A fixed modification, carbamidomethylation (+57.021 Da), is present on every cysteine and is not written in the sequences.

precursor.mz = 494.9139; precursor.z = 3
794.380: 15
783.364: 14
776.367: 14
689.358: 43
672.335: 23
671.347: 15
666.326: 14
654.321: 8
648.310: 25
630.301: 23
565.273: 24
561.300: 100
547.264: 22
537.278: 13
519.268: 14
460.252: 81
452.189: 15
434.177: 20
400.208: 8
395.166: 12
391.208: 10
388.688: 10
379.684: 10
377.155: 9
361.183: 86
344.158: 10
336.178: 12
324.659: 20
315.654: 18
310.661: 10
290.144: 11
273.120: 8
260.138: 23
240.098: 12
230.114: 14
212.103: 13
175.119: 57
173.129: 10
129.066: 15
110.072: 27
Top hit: EQHGLTQQTVADR
Posterior probability: 0.99
Alternatives: -
Theoretical neutral mass: 1481.7223 Da
Error: -1.6 ppm
Bonds covered: 10 of 12
Protein match: Cytoskeleton protein RodZ (rodZ, A0A6L9JID9)
Organism: Photorhabdus laumondii
Observed mass: 1481.720 Da
Annotation: 175.12: y1 +R, 290.14: y2 +D, 361.18: y3 +A, 460.25: y4 +V, 561.30: y5 +T, 689.36: y6 +Q, 395.17: b3 +EQH, 452.19: b4 +G, 565.27: b5 +L, 666.33: b6 +T, 794.38: b7 +Q, 273.12: y2-NH3, 344.16: y3-NH3, 671.35: y6-H2O, 672.34: y6-NH3, 336.18: y6-H2O++, 400.21: y7-H2O++, 240.10: b2-H2O, 377.16: b3-H2O, 434.18: b4-H2O, 547.26: b5-H2O, 648.31: b6-H2O, 324.66: b6-H2O++, 776.37: b7-H2O, 388.69: b7-H2O++, 230.11: a2, 537.28: a5, 110.07: immonium H

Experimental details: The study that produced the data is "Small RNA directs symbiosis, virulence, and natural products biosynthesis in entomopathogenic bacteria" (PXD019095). Species: Photorhabdus laumondii. The proteins underwent trypsin digestion. The data come from Q Exactive.